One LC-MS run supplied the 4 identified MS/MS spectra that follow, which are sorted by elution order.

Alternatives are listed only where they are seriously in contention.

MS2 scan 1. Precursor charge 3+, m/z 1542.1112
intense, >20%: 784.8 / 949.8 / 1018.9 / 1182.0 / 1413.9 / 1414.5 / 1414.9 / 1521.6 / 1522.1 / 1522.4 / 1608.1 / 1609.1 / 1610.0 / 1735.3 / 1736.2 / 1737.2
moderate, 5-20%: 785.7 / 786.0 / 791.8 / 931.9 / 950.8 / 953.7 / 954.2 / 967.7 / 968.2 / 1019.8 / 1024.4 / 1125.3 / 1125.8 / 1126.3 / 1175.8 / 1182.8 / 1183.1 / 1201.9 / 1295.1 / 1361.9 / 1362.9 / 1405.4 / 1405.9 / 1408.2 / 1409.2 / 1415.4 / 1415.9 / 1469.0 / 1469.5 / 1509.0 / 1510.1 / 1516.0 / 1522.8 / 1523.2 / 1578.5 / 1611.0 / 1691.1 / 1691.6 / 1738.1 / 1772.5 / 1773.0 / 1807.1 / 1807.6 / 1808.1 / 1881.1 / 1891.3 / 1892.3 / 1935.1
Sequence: (+229.16)-DIWFGTPEGEFVSM(+15.99)GVISDGNSYGVPDDLLYSFPVVIK(+229.16)
ID confidence: 0.90
Formula: C209[13C]8H321N43[15N]2O64S
Calculated mass: 4623.3177 Da
Intensity explained: 53%
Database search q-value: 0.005
Source protein: Malate dehydrogenase, cytoplasmic (Mdh1, P14152)
Observed mass: 4623.312 Da
Stretches of unproven order: D1-F4, G5-T6, P7-E8, G9-E10, S13-Y23, G24-V25, P26-D27, P34-K38
Assigned peaks:
- 784.8: y5
- 931.9: y6 +F
- 1018.9: y7 +S
- 1182.0: y8 +Y
- 1295.1: y9 +L
- 1408.2: y10 +L
- 1523.2: y11 +D
- 1735.3: y13 +PD
- 1891.3: y15 +GV
- 791.8: b4
- 949.8: b6 +GT
- 1175.8: b8 +PE
- 1361.9: b10 +GE
- 1509.0: b11 +F
- 1608.1: b12 +V
- 785.7: y5 isotope
- 950.8: b6 isotope
- 1019.8: y7 isotope
- 1182.8: y8 isotope
- 1362.9: b10 isotope
- 1409.2: y10 isotope
- 1510.1: b11 isotope
- 1609.1: b12 isotope
- 1736.2: y13 isotope
- 1892.3: y15 isotope

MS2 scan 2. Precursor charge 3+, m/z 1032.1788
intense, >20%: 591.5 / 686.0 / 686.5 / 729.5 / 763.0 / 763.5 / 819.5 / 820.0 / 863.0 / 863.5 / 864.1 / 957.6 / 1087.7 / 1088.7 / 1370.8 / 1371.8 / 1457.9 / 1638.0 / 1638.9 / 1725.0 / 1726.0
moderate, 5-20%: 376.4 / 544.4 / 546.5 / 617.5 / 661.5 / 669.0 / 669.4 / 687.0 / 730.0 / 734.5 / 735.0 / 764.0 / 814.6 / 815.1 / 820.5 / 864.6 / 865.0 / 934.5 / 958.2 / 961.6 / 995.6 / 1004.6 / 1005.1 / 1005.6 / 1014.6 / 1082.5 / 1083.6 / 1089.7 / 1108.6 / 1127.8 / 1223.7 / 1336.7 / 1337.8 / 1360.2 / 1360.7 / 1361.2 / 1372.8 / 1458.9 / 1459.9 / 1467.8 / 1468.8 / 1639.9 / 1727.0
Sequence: (+229.16)-MVMPSWFDLMGLSPDAPEDEAGIK(+229.16)
ID confidence: 0.99
Formula: C133[13C]8H218N28[15N]2O41S3
Calculated mass: 3093.5267 Da
Intensity explained: 63%
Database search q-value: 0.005
Source protein: Acyl-protein thioesterase 2 (Lypla2, Q9WTL7)
Observed mass: 3093.515 Da
Stretches of unproven order: M1-M3, P4-W6, P14-A16, P17-E20, G22-I23
Assigned peaks:
- 376.4: y1 +K(+229.16)
- 546.5: y3 +GI
- 617.5: y4 +A
- 1087.7: y8
- 544.4: y8++
- 1370.8: y11 +PDA
- 686.0: y11++
- 1457.9: y12 +S
- 814.6: y14++ +GL
- 591.5: b3 +(+229.16)-MVM
- 961.6: b6 +PSW
- 1108.6: b7 +F
- 1223.7: b8 +D
- 1336.7: b9 +L
- 669.0: b9++
- 1467.8: b10 +M
- 734.5: b10++
- 763.0: b11++ +G
- 1638.0: b12 +L
- 819.5: b12++
- 1725.0: b13 +S
- 863.0: b13++
- 1004.6: b16++ +PDA
- 1360.2: b23++
- 995.6: b16-H2O++
- 729.5: y12++ or y5-NH3
- 1088.7: y8 isotope
- 1337.8: b9 isotope
- 1371.8: y11 isotope
- 1458.9: y12 isotope
- 1468.8: b10 isotope
- 1638.9: b12 isotope
- 1726.0: b13 isotope

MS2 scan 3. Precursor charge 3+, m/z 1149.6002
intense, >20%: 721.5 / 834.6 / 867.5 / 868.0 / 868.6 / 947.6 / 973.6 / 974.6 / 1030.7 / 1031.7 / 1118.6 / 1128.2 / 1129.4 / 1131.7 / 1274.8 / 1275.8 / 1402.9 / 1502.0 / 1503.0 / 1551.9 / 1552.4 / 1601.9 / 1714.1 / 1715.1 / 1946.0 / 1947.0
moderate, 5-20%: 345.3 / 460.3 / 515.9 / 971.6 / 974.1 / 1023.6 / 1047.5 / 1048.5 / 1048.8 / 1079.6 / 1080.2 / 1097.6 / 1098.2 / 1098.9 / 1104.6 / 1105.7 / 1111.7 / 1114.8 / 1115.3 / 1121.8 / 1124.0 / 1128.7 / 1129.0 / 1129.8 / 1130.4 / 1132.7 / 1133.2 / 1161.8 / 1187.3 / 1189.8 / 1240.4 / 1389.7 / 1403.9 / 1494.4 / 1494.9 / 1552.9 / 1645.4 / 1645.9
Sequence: (+229.16)-FSAGELLTLLQVPDGGWWEGEK(+229.16)DDGLR
ID confidence: 0.90
Formula: C151[13C]8H242N36[15N]2O47
Calculated mass: 3445.7924 Da
Intensity explained: 51%
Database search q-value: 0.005
Source protein: Growth arrest-specific protein 7 (Gas7, F6QB26)
Observed mass: 3445.779 Da
Stretches of unproven order: F1-A3, G4-E5, P13-D14, G15-E19, G20-D23, G25-R27
Assigned peaks:
- 345.3: y3 +GLR
- 460.3: y4 +D
- 1118.6: y8
- 867.5: y13++
- 1946.0: y15 +PD
- 973.6: y15++
- 971.6: y24+++
- 721.5: b5
- 834.6: b6 +L
- 947.6: b7 +L
- 1048.8: b8 +T
- 1161.8: b9 +L
- 1274.8: b10 +L
- 1402.9: b11 +Q
- 1502.0: b12 +V
- 1714.1: b14 +PD
- 1494.4: b23++
- 1551.9: b24++ +D
- 1601.9: y11-H2O
- 1030.7: b8-H2O
- 1031.7: b8-H2O isotope
- 1275.8: b10 isotope
- 1403.9: b11 isotope
- 1503.0: b12 isotope
- 1715.1: b14 isotope
- 1947.0: y15 isotope

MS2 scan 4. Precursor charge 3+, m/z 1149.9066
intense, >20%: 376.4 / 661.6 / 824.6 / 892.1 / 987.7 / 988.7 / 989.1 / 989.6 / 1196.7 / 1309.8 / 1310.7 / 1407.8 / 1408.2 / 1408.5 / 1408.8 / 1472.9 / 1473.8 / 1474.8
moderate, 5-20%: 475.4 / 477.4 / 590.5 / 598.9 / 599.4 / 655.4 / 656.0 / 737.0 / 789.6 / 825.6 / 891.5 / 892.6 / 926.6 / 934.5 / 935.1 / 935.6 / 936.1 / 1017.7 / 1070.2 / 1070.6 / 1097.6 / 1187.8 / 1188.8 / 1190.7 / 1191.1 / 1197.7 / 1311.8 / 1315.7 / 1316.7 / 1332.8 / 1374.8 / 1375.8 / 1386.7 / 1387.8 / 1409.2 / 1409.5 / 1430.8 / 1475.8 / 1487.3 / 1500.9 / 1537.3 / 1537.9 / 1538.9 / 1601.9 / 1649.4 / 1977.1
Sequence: (+229.16)-EPSMMEYVLYPLDLYNDSAYYALTK(+229.16)
ID confidence: 0.99
Formula: C154[13C]8H241N29[15N]2O47S2
Calculated mass: 3446.7072 Da
Intensity explained: 48%
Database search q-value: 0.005
Source protein: Cytoplasmic FMR1-interacting protein 2 (Cyfip2, Q5SQX6)
Observed mass: 3446.698 Da
Stretches of unproven order: E1-M4, M5-E6, P11-L14, N16-A19
Assigned peaks:
- 376.4: y1 +K(+229.16)
- 477.4: y2 +T
- 590.5: y3 +L
- 661.6: y4 +A
- 824.6: y5 +Y
- 987.7: y6 +Y
- 1374.8: y10
- 1537.9: y11 +Y
- 988.7: y15++
- 1070.2: y16++ +Y
- 1387.8: y21++
- 934.5: b6
- 1097.6: b7 +Y
- 1196.7: b8 +V
- 598.9: b8++
- 1309.8: b9 +L
- 655.4: b9++
- 1472.9: b10 +Y
- 737.0: b10++
- 825.6: y5 isotope
- 1197.7: b8 isotope
- 1310.7: b9 isotope
- 1375.8: y10 isotope
- 1473.8: b10 isotope
- 1538.9: y11 isotope

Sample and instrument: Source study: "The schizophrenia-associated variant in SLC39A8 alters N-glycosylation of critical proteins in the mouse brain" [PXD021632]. Taxon: Mus musculus. The study asks whether the schizophrenia-associated A391T variant of the manganese transporter SLC39A8 changes protein N-glycosylation in the brain, using homozygous knock-in mice compared with wild type. Cortex N-glycopeptides from several mice were enriched, TMT-labelled, pooled and fractionated by high-pH reversed phase. These runs are fractions of one multiplexed pool. Proteolytic enzyme: trypsin. Spectra from Orbitrap Fusion Lumos, fragmentation method CID. The fragment scans are low resolution (about ±0.5 m/z).